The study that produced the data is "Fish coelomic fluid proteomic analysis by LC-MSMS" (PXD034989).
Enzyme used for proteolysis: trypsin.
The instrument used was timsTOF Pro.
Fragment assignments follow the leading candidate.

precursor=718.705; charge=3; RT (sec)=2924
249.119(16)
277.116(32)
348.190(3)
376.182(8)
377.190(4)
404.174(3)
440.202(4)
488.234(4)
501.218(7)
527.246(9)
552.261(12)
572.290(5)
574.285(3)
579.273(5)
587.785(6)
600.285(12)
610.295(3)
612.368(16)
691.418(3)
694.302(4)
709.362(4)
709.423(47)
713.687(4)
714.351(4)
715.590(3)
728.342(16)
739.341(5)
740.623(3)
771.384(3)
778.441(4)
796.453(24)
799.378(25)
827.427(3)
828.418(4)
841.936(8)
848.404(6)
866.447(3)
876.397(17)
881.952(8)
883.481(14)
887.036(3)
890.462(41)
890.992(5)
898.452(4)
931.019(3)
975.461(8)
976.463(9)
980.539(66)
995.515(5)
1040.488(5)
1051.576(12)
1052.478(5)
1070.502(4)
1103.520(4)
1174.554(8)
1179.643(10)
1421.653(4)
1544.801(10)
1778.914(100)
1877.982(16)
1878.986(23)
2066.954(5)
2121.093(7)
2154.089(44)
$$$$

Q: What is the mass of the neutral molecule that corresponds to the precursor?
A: 2153.093 Da, calculated as (m/z − 1.00728) × 3.

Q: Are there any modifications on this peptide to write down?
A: Modifications to report: none.

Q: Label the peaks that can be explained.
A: 612.37 -> y6, 709.42 -> y7 +P, 796.45 -> y8 +S, 883.48 -> y9 +S, 980.54 -> y10 +P, 1051.58 -> y11 +A, 1179.64 -> y12 +Q, 1544.80 -> y15 +EHV, 1778.91 -> y17 +PH, 1877.98 -> y18 +V, 277.12 -> b2 +FE, 376.18 -> b3 +V, 610.30 -> b5 +PH, 739.34 -> b6 +E, 876.40 -> b7 +H, 975.46 -> b8 +V, 488.23 -> b8 2+, 1103.52 -> b9 +Q, 552.26 -> b9 2+, 1174.55 -> b10 +A, 587.79 -> b10 2+, 691.42 -> y7-H2O, 778.44 -> y8-H2O, 866.45 -> y9-NH3, 995.52 -> y19-NH3 2+, 579.27 -> b10-NH3 2+, 249.12 -> a2, 348.19 -> a3, 848.40 -> a7, 2154.09 -> precursor, 501.22 -> int PHEH, 600.29 -> int PHEHV, 728.34 -> int PHEHVQ, 976.46 -> b8 isotope, 1878.99 -> y18 isotope

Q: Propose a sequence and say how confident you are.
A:
1. FEVPHEHVQAPSSPPTGPLK (0.99)